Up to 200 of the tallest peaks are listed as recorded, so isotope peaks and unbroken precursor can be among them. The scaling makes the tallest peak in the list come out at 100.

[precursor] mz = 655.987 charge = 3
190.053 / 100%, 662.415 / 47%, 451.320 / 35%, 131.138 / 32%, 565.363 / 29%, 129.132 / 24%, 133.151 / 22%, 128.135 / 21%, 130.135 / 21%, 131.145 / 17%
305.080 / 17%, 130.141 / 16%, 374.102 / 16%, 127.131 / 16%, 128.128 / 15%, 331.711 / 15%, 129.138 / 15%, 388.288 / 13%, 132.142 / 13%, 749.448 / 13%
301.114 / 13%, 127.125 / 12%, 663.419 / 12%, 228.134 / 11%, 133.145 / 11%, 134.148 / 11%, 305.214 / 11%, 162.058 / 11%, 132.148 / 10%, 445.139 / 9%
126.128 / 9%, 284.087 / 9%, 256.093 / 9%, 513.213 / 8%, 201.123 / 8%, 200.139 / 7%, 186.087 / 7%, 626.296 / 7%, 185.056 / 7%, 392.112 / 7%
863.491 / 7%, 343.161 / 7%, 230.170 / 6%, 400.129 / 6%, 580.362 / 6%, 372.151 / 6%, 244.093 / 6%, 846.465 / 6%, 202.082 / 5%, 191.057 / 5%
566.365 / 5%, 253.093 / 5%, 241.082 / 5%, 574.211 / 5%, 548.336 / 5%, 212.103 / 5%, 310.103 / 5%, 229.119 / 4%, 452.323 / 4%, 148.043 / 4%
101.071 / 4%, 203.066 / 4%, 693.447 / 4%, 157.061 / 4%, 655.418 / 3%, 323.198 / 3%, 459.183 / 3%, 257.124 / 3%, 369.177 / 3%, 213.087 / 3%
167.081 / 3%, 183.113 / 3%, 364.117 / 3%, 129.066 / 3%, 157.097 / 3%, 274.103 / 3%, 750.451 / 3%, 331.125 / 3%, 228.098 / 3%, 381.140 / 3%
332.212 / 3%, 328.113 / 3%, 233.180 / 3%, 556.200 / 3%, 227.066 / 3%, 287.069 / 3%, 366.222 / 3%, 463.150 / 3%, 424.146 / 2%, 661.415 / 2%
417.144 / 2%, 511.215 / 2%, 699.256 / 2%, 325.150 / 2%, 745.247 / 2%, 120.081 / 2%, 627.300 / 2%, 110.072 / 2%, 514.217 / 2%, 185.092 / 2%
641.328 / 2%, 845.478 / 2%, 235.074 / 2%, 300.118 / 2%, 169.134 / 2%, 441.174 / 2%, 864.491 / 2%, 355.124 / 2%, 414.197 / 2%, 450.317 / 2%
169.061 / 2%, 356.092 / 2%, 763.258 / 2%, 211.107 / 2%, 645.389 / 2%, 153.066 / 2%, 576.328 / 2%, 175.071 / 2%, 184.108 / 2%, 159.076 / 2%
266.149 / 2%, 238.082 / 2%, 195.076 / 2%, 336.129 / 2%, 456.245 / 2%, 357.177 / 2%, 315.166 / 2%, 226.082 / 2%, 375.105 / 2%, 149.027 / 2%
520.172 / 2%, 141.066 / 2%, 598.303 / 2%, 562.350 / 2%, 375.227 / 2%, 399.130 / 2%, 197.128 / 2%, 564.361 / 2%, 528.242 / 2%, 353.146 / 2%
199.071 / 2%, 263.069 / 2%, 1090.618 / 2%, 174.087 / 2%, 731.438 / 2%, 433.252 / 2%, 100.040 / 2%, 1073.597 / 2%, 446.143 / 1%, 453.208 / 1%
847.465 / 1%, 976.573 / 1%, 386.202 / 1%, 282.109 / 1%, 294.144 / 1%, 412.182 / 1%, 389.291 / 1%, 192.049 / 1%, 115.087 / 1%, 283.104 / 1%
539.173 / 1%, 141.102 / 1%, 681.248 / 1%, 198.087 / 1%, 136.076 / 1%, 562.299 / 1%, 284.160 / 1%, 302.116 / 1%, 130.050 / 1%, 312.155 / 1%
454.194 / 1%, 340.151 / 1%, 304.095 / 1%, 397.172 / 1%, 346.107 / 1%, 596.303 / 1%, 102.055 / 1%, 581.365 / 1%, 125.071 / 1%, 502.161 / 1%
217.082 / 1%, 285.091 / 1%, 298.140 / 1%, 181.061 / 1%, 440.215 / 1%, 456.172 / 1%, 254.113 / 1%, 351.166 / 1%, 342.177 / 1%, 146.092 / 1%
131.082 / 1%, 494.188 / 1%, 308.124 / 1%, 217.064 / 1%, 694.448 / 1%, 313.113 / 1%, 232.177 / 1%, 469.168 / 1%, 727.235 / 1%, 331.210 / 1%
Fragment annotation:
  101.071 immonium Q
  126.128 tag reporter
  127.125 tag reporter
  127.131 tag reporter
  128.128 tag reporter
  128.135 tag reporter
  129.066 AG internal
  129.132 tag reporter
  129.138 tag reporter
  130.135 tag reporter
  130.141 tag reporter
  131.082 SA-CO internal
  131.138 tag reporter
  131.145 tag reporter
  132.142 tag reporter
  132.148 tag reporter
  133.145 tag reporter
  133.151 tag reporter
  134.148 tag reporter
  141.066 SA-H2O internal
  157.097 SP-CO internal
  159.076 SA internal
  162.058 a1+
  167.081 SP-H2O internal
  174.087 NS-CO internal
  175.071 DS-CO internal
  184.108 PN-CO internal
  185.056 DS-H2O internal
  185.092 SP internal
  186.087 GQ internal
  190.053 b1+
  191.057 b1+ iso1
  200.139 IN-CO internal
  201.123 DI-CO internal
  202.082 NS internal
  203.066 DS internal
  212.103 PN internal
  228.134 IN internal
  229.119 DI internal
  241.082 b2-CH4SO+
  244.093 QD internal
  256.093 DSA-H2O internal
  257.124 AGQ internal
  274.103 DSA internal
  287.069 b2-H2O+
  301.114 GQD internal
  302.116 GQD internal iso1
  305.080 b2+
  305.214 intact tag
  315.166 LNS internal
  323.198 y3-NH3++
  328.113 b3-CH4SO+
  331.125 DSAG internal
  331.711 y3++
  332.212 y3++ iso1
  342.177 NLN internal
  343.161 DIN internal
  357.177 QDI internal
  364.117 a3+
  366.222 y4-H2O++
  372.151 AGQD internal
  374.102 b3-H2O+
  375.105 b3-H2O+ iso1
  375.227 y4++
  392.112 b3+
  414.197 GQDI internal
  445.139 b4-H2O+
  446.143 b4-H2O+ iso1
  451.320 y1+
  452.323 y1+ iso1
  456.172 b5-CH4SO+
  456.245 DINL internal
  463.150 b4+
  502.161 b5-H2O+
  520.172 b5+
  548.336 y2-NH3+
  565.363 y2+
  566.365 y2+ iso1
  645.389 y3-NH3+
  662.415 y3+
  663.419 y3+ iso1
  699.256 b7-CH4SO+
  731.438 y4-H2O+
  745.247 b7-H2O+
  749.448 y4+
  750.451 y4+ iso1
  763.258 b7+
  845.478 y5-H2O+
  846.465 y5-NH3+
  847.465 y5-NH3+ iso1
  863.491 y5+
  864.491 y5+ iso1
  976.573 y6+
  1073.597 y7-NH3+
  1090.618 y7+
Best candidate: (ac)-M(ox)DSAGQDINLNSPNK(tmtpro)
Estimated probability: 0.99
Formula: C74[13C]7H133N21[15N]2O31S | Calculated mass: 1964.9434 Da | Matched intensity: 77% | Bonds covered: 13 of 14 | Source protein: Tumor protein D54 (TPD52L2, O43399) | Organism: Homo sapiens | Observed mass: 1964.939 Da

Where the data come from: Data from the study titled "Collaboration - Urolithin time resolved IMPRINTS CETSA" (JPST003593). Species of origin: Homo sapiens. The sample: strain: HEK293; material: cells; fraction: 2. For digestion, trypsin was used. The mass spectrometer used was Q Exactive, with HCD as the fragmentation method.